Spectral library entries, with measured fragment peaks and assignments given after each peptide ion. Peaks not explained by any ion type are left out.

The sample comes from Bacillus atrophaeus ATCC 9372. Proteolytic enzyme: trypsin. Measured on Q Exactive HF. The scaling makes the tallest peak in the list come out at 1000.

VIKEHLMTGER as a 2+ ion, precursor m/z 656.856
1100.548  539 "y9"
972.457  773 "y8"
843.409  709 "y7"
706.354  468 "y6"
647.846  282 "parent-H2O++"
607.825  206 "y10++ 13C"
607.324  186 "y10++"
593.270  410 "y5"
550.778  1000 "y9++"
486.733  130 "y8++"
470.301  187 "b4"
462.233  186 "y4"
361.188  134 "y3"
267.111  155 "int. EH"
185.165  522 "a2"
175.118  262 "y1"
110.072  257 "immonium H"
104.053  221 "immonium M"
Conf.: firm

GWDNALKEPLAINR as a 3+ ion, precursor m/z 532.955
1053.642  57 "y9"
940.553  290 "y8"
914.430  123 "b8"
897.407  83 "b8-NH3"
812.461  447 "y7"
794.449  59 "y7-H2O"
683.419  1000 "y6"
677.370  484 "y12++"
668.864  115 "y12-NH3++"
668.375  59 "y12-H2O++"
619.865  96 "y11++"
586.368  281 "y5"
527.326  65 "y9++"
473.283  773 "y4"
470.781  88 "y8++"
414.196  74 "int. DNAL"
402.241  208 "y3"
359.131  68 "b3"
342.213  190 "y6++"
301.114  333 "int. DNA"
289.162  119 "y2"
272.135  81 "y2-NH3"
244.108  456 "b2"
242.186  102 "int. LK"
230.077  216 "int. DN"
216.113  644 "a2"
211.145  82 "int. PL"
183.149  122 "int. PL-CO"
175.119  225 "y1"
159.092  114 "immonium W"
158.092  66 "y1-NH3"
Conf.: firm

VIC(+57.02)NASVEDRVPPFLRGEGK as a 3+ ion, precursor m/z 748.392
1072.546  104 "y19++"
1016.009  1000 "y18++"
1007.492  177 "y18-NH3++"
1006.990  62 "y18-H2O++"
1000.550  154 "y9"
935.988  312 "y17++"
903.498  70 "y8"
878.974  212 "y16++"
843.454  255 "y15++"
799.932  74 "y14++"
750.406  93 "y13++"
685.876  66 "y12++"
677.675  85 "y18+++"
628.366  137 "y11++"
628.267  88 "b6-NH3"
500.781  93 "y9++"
373.189  96 "b3"
275.079  78 "int. C(+57.02)N"
213.159  142 "b2"
185.164  522 "a2"
Conf.: firm

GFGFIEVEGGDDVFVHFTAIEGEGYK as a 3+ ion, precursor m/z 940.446
1497.734  418 "y13"
1350.665  329 "y12"
1251.597  1000 "y11"
1206.081  286 "y22++"
1149.538  523 "y21++"
1140.529  210 "y21-H2O++"
1114.539  584 "y10"
1085.010  434 "y20++"
1035.472  454 "y19++"
1026.469  220 "y19-H2O++"
970.956  625 "y18++"
967.471  416 "y9"
942.441  179 "y17++"
918.436  82 "b9-H2O"
866.424  236 "y8"
856.415  97 "y15++"
798.898  94 "y14++"
795.391  138 "y7"
750.378  86 "b7"
749.876  82 "y13++ 13C"
749.369  79 "y13++"
682.305  263 "y6"
651.305  77 "b6"
633.299  83 "b6-H2O"
626.297  177 "y11++"
553.259  349 "y5"
522.270  88 "b5"
494.275  260 "a5"
447.221  104 "int. GFIE"
409.186  379 "b4"
381.191  602 "a4"
367.197  302 "y3"
352.165  71 "int. FGF"
318.179  106 "int. GFI"
262.118  634 "b3"
243.133  218 "int. IE"
205.097  391 "b2"
Conf.: firm